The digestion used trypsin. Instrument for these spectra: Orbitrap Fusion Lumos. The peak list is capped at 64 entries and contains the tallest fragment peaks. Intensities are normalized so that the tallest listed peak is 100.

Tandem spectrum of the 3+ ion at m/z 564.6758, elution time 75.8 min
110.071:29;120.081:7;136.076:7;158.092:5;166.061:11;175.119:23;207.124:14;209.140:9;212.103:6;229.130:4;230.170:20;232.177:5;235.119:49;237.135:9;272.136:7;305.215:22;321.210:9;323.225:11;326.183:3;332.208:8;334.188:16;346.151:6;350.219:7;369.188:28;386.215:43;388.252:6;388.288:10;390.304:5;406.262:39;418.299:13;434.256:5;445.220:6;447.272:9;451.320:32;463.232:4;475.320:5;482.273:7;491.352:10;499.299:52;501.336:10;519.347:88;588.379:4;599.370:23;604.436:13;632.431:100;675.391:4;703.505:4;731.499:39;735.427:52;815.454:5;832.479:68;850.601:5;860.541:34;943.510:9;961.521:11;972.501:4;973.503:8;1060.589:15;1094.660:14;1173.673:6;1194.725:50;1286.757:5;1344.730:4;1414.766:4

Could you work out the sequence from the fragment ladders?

The neutral mass calculated from the precursor m/z 564.6758 and charge 3+ is 1691.006 Da.

Stepping through the y ions from the C-terminus, beginning from water plus a proton (19.018):
y1 175.119: +156.101 = R
y3 386.215: +211.096 = a gap that fits N + P (order open)
y4 499.299: +113.084 = L/I
y6 735.427: +236.128 = a gap that fits H + V (order open)
y7 832.479: +97.052 = P
y8 961.521: +129.042 = E
y9 1060.589: +99.068 = V
y10 1173.673: +113.084 = L/I
y11 1286.757: +113.084 = L/I
Remaining mass between the last y ion and MH+: 405.26 = T with the terminal +304.21

b series, reading in from the N-terminus, initial value a proton (1.007):
b1 406.262: +405.255 = T with the terminal +304.21
b2 519.347: +113.085 = L/I
b3 632.431: +113.084 = L/I
b4 731.499: +99.068 = V
b5 860.541: +129.042 = E
b7 1094.660: +234.119 = a gap that fits A + Y, or F + S, or H + P (order open)

Joining the ladders at b 1094.660 and y 735.427: 137.07 = H
Joining the ladders at b 1094.660 and y 499.299: 99.06 = V

Combined: [+304.2071]-TLLVEPHVL[211.096 Da]R. These steps give only the mass of each gap. L stands for leucine or isoleucine, which have the same mass.

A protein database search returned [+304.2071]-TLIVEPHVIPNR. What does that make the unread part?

211.096 Da is PN, whose residues add up to 211.096.
Total: 1691.005 Da calculated, 1691.006 Da from the precursor.

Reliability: very strong, 99%
Assignments: b3 = 632.43, b2 = 519.35, y7 = 832.48, y4 = 499.30, y6 = 735.43, internal PH = 235.12, y3 = 386.22, b4 = 731.50, b1 = 406.26, b5 = 860.54, immonium H = 110.07, y3-17 = 369.19, y1 = 175.12, tag ion = 305.22, internal PHV = 334.19, y9 = 1060.59, b7 = 1094.66, internal PH-28 = 207.12, a3 = 604.44, y8 = 961.52, b2-18 = 501.34, a2 = 491.35, y8-18 = 943.51, internal HV-28 = 209.14, internal HV = 237.14, internal PHVI = 447.27, y2-17 = 272.14, y4-17 = 482.27, internal HVI = 350.22, internal PN = 212.10, y10 = 1173.67, y7-17 = 815.45, y1-17 = 158.09, y11 = 1286.76, a4 = 703.51, internal VEPH = 463.23